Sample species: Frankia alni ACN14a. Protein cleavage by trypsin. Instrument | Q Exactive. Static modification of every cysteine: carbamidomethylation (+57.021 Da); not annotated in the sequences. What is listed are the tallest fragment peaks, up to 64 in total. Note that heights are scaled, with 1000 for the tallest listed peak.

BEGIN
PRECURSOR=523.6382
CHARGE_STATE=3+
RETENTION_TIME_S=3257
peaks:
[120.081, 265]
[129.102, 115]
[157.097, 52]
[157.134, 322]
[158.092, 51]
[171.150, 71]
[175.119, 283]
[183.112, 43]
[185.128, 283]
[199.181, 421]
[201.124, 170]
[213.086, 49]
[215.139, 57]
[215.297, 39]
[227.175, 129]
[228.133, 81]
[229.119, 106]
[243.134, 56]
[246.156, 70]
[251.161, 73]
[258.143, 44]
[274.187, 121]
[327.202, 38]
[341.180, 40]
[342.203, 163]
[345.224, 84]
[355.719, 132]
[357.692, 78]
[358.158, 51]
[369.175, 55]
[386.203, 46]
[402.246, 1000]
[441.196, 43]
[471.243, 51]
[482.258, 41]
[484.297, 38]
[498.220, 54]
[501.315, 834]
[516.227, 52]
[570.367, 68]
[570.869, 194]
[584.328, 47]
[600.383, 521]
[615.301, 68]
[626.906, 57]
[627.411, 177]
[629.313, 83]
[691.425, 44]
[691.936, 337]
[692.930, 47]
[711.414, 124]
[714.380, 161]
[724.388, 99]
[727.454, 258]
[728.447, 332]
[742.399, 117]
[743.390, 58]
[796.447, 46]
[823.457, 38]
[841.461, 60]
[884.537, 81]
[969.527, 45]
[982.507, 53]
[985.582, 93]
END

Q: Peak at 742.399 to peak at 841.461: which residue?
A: Subtraction gives 99.062, which matches the residue mass of valine (V) (99.068).

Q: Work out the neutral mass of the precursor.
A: Using (m/z − 1.00728) × 3, the mass is 1567.893 Da.

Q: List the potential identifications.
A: LIDLETGVQVVGVAR
Match probability: 99%

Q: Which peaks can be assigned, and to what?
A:
  129.102 GV-CO internal
  157.097 GV internal
  158.092 y1-NH3
  175.119 y1
  199.181 a2
  201.124 ID-CO internal
  215.139 LE-CO internal
  227.175 b2
  228.133 VQ internal
  229.119 ID internal
  243.134 LE internal
  246.156 y2
  251.161 y5++
  258.143 TGV internal
  327.202 VQV internal
  342.203 b3
  345.224 y3
  358.158 DLE internal
  386.203 TGVQ internal
  402.246 y4
  471.243 IDLE internal
  501.315 y5
  584.328 b5
  600.383 y6
  711.414 y7-NH3
  724.388 b7-H2O
  728.447 y7
  742.399 b7
  823.457 b8-H2O
  841.461 b8
  884.537 y9
  969.527 b9
  985.582 y10